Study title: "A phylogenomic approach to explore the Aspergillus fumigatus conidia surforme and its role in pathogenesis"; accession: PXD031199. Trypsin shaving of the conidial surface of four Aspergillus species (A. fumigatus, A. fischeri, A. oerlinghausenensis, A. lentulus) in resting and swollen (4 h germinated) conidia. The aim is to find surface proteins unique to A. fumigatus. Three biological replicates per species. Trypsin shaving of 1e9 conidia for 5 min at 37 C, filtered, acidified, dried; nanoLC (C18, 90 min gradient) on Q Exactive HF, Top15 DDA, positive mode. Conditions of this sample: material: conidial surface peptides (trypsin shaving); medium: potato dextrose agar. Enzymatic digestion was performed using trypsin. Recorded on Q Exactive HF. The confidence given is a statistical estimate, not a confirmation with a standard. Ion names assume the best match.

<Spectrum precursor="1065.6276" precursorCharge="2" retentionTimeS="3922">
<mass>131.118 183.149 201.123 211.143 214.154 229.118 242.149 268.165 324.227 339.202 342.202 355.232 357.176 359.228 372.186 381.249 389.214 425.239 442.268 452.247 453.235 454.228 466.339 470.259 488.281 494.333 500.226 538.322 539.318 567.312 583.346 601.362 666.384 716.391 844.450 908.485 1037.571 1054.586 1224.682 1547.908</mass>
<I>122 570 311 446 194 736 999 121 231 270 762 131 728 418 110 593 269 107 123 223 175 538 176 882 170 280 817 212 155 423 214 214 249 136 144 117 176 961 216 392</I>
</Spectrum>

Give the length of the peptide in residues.
Residues: 19.

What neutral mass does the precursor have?
First m/z − 1.00728, then × 2: 2129.241 Da.

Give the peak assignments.
y3: 389.21
y4: 488.28
y5: 601.36
y6: 716.39
y7: 844.45
y9: 1054.59
y11: 1224.68
y14: 1547.91
b2: 229.12
b3: 342.20
b4: 470.26
b5: 583.35
y3-NH3: 372.19
b4-H2O: 452.25
b4-NH3: 453.24
a2: 201.12
a4: 442.27
int IP-CO: 183.15
int IP: 211.14
int LQ-CO: 214.15
int LQ: 242.15
int GIP: 268.17
int IPI: 324.23
int QIP: 339.20
int LQI: 355.23
int DLQ: 357.18
int PIIG: 381.25
int PIQD: 454.23
int PIIGI: 494.33
int PIQDL: 567.31
int PIQDLV: 666.38

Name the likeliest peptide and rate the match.
LDLQIPIIGIPIQDLVNQK, 0.99

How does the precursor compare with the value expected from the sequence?
Error -2.5 ppm vs. calculated m/z 1065.6303.

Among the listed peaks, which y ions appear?
y3, y4, y5, y6, y7, y9, y11 and y14.